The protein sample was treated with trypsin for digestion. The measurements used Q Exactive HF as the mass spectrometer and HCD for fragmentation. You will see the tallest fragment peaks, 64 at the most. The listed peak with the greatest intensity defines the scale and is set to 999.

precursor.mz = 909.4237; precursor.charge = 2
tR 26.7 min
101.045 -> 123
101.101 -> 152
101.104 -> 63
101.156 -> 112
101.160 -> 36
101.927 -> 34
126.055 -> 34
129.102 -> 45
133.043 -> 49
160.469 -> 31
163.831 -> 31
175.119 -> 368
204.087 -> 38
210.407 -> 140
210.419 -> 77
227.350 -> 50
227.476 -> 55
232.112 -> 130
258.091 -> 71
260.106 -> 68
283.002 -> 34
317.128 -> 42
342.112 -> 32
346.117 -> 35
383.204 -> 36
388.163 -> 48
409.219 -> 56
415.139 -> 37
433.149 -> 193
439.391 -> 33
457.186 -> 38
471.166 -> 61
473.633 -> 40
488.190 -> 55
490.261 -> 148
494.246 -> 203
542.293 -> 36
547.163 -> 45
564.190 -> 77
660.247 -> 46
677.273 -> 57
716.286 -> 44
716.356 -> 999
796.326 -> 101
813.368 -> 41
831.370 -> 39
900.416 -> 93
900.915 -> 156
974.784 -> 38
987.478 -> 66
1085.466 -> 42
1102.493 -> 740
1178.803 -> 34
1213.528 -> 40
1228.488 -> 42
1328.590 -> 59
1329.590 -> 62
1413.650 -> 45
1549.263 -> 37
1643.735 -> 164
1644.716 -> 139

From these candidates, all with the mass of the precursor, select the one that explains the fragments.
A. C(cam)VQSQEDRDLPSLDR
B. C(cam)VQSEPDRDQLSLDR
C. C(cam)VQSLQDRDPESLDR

Which one? C, C(cam)VQSLQDRDPESLDR. The b and y ion matches total 6 for A, 6 for B and 10 for C.

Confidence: probable, 90%
Interpreted peaks:
- a1, 133.043
- y1, 175.119
- a2, 232.112
- b2, 260.106
- b3, 388.163
- b4-H2O, 457.186
- y4, 490.261
- y6, 716.356
- b7, 831.370
- p-H2O++, 900.416
- p-NH3++, 900.915
- b8, 987.478
- b9-NH3, 1085.466
- b9, 1102.493
- b11, 1328.590
- b11 13C, 1329.590
- y12-NH3, 1413.650
- b14, 1643.735